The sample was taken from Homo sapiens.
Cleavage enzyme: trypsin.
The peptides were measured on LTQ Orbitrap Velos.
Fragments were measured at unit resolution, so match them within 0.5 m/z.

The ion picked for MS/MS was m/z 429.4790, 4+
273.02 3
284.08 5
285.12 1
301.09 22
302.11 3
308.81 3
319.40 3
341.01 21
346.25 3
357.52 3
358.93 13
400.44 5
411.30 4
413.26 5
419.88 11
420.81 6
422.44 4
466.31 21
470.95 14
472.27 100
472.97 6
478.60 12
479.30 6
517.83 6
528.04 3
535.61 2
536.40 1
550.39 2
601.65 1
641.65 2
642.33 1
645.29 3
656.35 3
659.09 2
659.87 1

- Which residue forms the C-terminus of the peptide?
  K, that is, lysine.

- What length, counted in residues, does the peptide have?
  Its length is 14 residues.

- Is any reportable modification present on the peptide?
  The answer is yes: a SILAC label on K5, a SILAC label on K12 and a SILAC label on K14.

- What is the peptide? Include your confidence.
  1. YHPDK(+4.03)NPNEGEK(+4.03)FK(+4.03): confident

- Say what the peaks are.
    301.09 b2
  419.88 b7-18^2
  472.27 y12^3
  478.60 y8^2
  550.39 b9^2
  645.29 b5

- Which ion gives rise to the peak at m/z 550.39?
  m/z 550.39 corresponds to b9^2, i.e. the first 9 residues (YHPDKNPNE), charge 2+.